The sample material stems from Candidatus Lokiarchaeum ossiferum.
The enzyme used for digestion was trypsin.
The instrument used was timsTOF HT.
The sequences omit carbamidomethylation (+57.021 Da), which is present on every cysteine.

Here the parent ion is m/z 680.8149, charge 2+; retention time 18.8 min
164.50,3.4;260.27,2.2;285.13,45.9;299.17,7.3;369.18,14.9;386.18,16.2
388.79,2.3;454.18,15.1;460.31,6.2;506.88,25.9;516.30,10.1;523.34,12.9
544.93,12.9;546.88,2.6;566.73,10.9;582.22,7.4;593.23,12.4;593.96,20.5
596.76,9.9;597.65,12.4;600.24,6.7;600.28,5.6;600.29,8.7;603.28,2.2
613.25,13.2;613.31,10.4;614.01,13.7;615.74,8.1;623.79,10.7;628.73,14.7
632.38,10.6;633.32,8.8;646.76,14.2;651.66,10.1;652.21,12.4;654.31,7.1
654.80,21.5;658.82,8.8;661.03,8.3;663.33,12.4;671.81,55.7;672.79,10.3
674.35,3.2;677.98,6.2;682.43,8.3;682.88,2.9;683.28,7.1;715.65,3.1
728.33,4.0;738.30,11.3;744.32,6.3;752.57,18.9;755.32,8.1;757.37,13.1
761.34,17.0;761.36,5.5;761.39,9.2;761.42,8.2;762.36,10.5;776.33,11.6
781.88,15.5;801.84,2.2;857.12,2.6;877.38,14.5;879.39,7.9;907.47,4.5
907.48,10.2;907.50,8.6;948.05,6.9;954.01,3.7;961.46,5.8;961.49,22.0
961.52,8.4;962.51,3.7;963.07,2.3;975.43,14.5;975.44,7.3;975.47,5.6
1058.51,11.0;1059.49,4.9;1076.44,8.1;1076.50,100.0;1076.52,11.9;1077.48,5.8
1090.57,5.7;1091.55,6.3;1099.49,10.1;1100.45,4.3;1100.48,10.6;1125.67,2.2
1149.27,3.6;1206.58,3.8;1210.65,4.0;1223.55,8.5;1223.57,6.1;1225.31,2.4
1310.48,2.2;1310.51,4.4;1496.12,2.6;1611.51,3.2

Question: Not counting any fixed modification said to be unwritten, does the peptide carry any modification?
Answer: No modifications to list.

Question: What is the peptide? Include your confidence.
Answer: HFTVDQNQESR
Estimated confidence: 0.99

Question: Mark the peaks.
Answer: 1076.50 -> y9, 671.81 -> precursor-H2O++, 285.13 -> b2, 386.18 -> b3, 1099.49 -> b9, 975.44 -> y8, 744.32 -> y6-NH3, 1223.57 -> y10, 600.28 -> b5, 761.36 -> y6, 1059.49 -> y9-NH3, 728.33 -> b6, 603.28 -> y10-H2O++